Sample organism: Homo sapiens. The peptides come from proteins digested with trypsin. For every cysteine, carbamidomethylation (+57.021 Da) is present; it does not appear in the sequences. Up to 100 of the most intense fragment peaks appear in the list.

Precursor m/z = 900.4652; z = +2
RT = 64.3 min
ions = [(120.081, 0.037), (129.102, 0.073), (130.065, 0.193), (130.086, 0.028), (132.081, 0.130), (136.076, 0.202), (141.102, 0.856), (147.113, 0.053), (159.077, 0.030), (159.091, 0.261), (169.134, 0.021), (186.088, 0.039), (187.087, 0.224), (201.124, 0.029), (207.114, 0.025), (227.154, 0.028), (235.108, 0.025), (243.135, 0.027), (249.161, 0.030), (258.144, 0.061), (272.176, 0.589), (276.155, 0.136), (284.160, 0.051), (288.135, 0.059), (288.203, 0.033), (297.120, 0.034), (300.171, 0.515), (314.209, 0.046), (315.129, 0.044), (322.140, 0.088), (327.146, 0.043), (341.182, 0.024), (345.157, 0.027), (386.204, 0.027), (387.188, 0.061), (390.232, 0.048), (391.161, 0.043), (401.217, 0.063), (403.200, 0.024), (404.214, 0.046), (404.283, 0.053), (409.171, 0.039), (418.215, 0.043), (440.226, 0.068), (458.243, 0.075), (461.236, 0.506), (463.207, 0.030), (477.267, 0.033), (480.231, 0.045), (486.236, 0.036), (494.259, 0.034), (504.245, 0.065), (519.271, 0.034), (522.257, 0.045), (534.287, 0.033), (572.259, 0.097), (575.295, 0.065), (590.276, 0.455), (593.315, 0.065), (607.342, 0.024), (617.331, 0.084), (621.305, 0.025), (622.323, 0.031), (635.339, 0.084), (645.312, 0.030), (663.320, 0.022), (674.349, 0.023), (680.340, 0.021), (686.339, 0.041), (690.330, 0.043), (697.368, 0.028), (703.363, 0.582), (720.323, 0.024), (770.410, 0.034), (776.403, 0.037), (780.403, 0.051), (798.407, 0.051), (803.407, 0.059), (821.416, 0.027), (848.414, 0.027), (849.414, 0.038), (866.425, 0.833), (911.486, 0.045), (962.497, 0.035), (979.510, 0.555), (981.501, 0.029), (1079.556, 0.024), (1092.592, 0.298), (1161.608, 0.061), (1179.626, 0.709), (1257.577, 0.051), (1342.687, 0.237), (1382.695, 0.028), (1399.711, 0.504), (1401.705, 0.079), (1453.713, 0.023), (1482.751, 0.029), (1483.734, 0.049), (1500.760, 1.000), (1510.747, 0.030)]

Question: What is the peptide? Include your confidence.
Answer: LWTGYSLLYLEGQEK
Confidence in the match: 99%

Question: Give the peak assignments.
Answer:
| m/z | ion |
|---|---|
| 147.113 | y1 |
| 276.155 | y2 |
| 404.214 | y3 |
| 461.236 | y4 |
| 590.276 | y5 |
| 703.363 | y6 |
| 866.425 | y7 |
| 979.510 | y8 |
| 1092.592 | y9 |
| 1179.626 | y10 |
| 1342.687 | y11 |
| 1399.711 | y12 |
| 1500.760 | y13 |
| 300.171 | b2 |
| 401.217 | b3 |
| 458.243 | b4 |
| 621.305 | b5 |
| 821.416 | b7 |
| 129.102 | y1-H2O |
| 130.086 | y1-NH3 |
| 258.144 | y2-H2O |
| 386.204 | y3-H2O |
| 387.188 | y3-NH3 |
| 686.339 | y6-NH3 |
| 848.414 | y7-H2O |
| 1161.608 | y10-H2O |
| 1382.695 | y12-NH3 |
| 1482.751 | y13-H2O |
| 1483.734 | y13-NH3 |
| 440.226 | b4-H2O |
| 690.330 | b6-H2O |
| 803.407 | b7-H2O |
| 1079.556 | b9-H2O |
| 272.176 | a2 |
| 159.077 | internal TG |
| 186.088 | internal GQ |
| 201.124 | internal SL |
| 243.135 | internal LE |
| 288.135 | internal WT |
| 297.120 | internal EGQ-H2O |
| 314.209 | internal SLL |
| 315.129 | internal EGQ |
| 322.140 | internal TGY |
| 327.146 | internal WTG-H2O |
| 345.157 | internal WTG |
| 409.171 | internal TGYS |
| 477.267 | internal YSLL |
| 136.076 | imm. Y |
| 159.091 | imm. W |

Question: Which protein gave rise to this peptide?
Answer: Collagen alpha-4(IV) chain (COL4A4, P53420), residues 1487 to 1501.

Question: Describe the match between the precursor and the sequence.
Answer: Theoretical m/z = 900.4644, thus error = +0.9 ppm.